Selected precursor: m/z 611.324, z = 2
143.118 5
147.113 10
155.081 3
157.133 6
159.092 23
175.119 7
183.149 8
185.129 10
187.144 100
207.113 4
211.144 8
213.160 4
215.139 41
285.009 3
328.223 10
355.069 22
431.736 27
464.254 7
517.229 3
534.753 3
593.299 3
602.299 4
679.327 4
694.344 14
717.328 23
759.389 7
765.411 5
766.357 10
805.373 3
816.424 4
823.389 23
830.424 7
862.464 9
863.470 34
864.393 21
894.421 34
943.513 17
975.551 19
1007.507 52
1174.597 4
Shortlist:
1) TILAETEGM(ox)LK - 99%
Mods: oxidation on M9 | Elemental formula: C52H92N12O19S | Theoretical neutral mass: 1220.6322 Da | From protein: Ribosome-binding protein 1 (Rrbp1, Q99PL5) | Protein positions: 1332-1342 | Residues the ladder does not order: T1-I2, G8-L10
Fragment annotation:
ion	m/z
y1	147.113
LA-CO internal	157.133
LA internal	185.129
a2	187.144
b2	215.139
b3	328.223
y4	464.254
y5	593.299
y6	694.344
y7-CH4SO	759.389
y7-H2O	805.373
y7	823.389
y8-CH4SO	830.424
y8	894.421
y9-CH4SO	943.513
y9	1007.507

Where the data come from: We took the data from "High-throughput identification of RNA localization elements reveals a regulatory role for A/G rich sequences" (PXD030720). The analysed material came from Mus musculus. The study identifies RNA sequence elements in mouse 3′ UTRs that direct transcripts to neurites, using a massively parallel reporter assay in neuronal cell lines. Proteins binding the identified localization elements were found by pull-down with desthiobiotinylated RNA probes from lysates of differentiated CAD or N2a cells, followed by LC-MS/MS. Sample details: material: RNA pull-down eluate from differentiated neuronal cell lysate; extract: desthiobiotinylated RNA affinity purification. The peptides come from proteins digested with trypsin. Instrument = Q Exactive HF. The software merged each recognised isotope cluster into one peak at charge 1.